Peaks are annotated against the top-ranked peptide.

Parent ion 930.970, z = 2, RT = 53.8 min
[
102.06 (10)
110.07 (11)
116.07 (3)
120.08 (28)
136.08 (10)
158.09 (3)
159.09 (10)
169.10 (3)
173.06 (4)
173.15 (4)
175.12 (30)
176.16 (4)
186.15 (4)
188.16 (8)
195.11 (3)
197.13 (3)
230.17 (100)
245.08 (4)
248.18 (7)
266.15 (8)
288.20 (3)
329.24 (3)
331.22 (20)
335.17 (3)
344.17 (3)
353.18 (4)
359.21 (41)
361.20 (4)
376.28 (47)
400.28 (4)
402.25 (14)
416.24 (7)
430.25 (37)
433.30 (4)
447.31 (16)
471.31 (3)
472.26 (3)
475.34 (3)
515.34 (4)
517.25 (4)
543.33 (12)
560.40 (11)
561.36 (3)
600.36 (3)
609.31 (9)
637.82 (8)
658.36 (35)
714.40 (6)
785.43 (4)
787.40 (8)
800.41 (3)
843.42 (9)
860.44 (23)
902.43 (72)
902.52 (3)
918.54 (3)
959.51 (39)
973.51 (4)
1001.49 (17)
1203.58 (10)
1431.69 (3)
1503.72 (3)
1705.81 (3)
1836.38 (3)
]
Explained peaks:
ion	m/z
E immonium	102.06
F immonium	120.08
y1-17	158.09
W immonium	159.09
PA internal	169.10
y1	175.12
PP internal	195.11
VP internal	197.13
intact tag	230.17
DE internal	245.08
PPA internal	266.15
a1	331.22
y2-17	344.17
PPAS internal	353.18
b1	359.21
y2	361.20
a2	402.25
b2	430.25
a3	515.34
b3	543.33
b4	658.36
b5	787.40
y7-17	843.42
y7	860.44
b6	902.43
y8	959.51
a7	973.51
b7	1001.49
y10	1203.58
y12	1431.69
Call: (tmt)-EALDEDVPPASFWR (confidence 99%)
Modifications: a TMT 6/10/11-plex tag on the N-terminus
Chemical formula: C82[13C]4H126N19[15N]O26
Theoretical neutral mass: 1859.9257 Da
Cleavages seen: 9 of 13
Observed mass: 1859.925 Da

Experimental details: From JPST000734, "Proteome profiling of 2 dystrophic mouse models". The sample comes from Mus musculus. The sample: strain: C57BL/6 background; material: tibialis anterior muscle; health: mixed: healthy and Duchenne muscular dystrophy models; multiplexed genotypes: wild type, mdx, mdx52 (3 mice each); fraction: IEF fraction 11. Digestion of the proteins employed trypsin. Spectra from Q Exactive, fragmentation method HCD.